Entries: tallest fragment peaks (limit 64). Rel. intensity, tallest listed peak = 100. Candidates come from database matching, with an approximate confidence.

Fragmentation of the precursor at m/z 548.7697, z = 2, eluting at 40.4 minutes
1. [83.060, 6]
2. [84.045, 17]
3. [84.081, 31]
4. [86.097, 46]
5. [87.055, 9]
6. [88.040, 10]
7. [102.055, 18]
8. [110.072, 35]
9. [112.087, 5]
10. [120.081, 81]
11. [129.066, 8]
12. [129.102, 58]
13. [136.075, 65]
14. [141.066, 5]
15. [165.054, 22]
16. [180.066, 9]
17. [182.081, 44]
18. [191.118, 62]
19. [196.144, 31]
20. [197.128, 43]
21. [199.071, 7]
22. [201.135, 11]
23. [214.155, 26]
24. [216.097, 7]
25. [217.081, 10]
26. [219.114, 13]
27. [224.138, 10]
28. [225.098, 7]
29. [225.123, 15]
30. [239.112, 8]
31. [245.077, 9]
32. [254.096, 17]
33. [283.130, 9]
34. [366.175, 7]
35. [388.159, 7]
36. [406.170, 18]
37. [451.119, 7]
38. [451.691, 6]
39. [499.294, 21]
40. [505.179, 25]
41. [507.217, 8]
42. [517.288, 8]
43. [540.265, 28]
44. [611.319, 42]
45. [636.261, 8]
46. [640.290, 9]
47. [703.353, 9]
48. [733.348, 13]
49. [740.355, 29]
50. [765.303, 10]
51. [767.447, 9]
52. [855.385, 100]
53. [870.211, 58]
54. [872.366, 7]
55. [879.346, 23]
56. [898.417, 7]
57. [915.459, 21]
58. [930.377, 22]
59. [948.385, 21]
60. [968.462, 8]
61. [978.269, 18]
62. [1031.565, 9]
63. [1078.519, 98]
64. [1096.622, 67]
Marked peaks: y1 +Y 182.081, y2 +T 283.130, y5 +ART 611.319, y6 +E 740.355, y7 +D 855.385, y8 +L 968.462, b8 915.459, b2-H2O 224.138, b2-NH3 225.123, b8-NH3 898.417, a2 214.155, imm. E-H2O 84.045, imm. L/I 86.097, imm. D 88.040, imm. E 102.055, imm. R-NH3 112.087, imm. Y 136.075
Candidate: QLDEARTTY (very high, 99%)
Mods: none | Formula: C46H73N13O18 | Explained intensity: 32% | Bond coverage: 6 of 8 | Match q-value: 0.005 | Species: Homo sapiens
Probable co-eluting peptide: AFNEETHSY/2 at m/z 549.23, with b2 219.114, y3 406.170, y4 507.217, y5 636.261, y6 765.303, y7 879.346

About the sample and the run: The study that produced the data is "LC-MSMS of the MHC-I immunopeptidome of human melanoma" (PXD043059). Sample origin: Homo sapiens. Experimental condition: extract: MHC class I immunoprecipitated peptides. Protease treatment was omitted before the peptides were measured. Instrument used: orbitrap.